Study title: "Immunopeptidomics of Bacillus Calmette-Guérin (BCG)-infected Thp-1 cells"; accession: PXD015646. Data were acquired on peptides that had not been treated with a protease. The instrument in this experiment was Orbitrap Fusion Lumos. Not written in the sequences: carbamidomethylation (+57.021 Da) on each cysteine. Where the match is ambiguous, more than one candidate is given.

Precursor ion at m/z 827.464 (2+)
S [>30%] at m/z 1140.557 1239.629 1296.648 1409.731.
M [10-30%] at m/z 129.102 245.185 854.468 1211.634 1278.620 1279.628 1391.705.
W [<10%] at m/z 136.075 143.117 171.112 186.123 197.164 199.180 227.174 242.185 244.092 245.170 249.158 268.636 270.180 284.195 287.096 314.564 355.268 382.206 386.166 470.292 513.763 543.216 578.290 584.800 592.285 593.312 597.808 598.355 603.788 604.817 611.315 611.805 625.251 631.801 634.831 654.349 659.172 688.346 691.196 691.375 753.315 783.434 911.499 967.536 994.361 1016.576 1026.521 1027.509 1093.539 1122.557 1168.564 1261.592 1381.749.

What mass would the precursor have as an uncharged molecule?
The calculation (m/z − 1.00728) × 2 returns 1652.913 Da.

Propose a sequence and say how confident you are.
KLLDQGQAGDNVGLLL 99%

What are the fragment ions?
m/z 245.185: y2
m/z 242.185: b2
m/z 355.268: b3
m/z 470.292: b4
m/z 598.355: b5
m/z 783.434: b7
m/z 854.468: b8
m/z 911.499: b9
m/z 1026.521: b10
m/z 513.763: b10++
m/z 1140.557: b11
m/z 1239.629: b12
m/z 1296.648: b13
m/z 1409.731: b14
m/z 227.174: y2-H2O
m/z 1122.557: b11-H2O
m/z 611.315: b12-H2O++
m/z 611.805: b12-NH3++
m/z 1279.628: b13-NH3
m/z 1391.705: b14-H2O
m/z 1211.634: a12
m/z 143.117: int. GL-CO
m/z 171.112: int. GL
m/z 244.092: int. DQ
m/z 270.180: int. VGL
m/z 284.195: int. GLL
m/z 287.096: int. GDN
m/z 386.166: int. GDNV

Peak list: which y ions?
y2.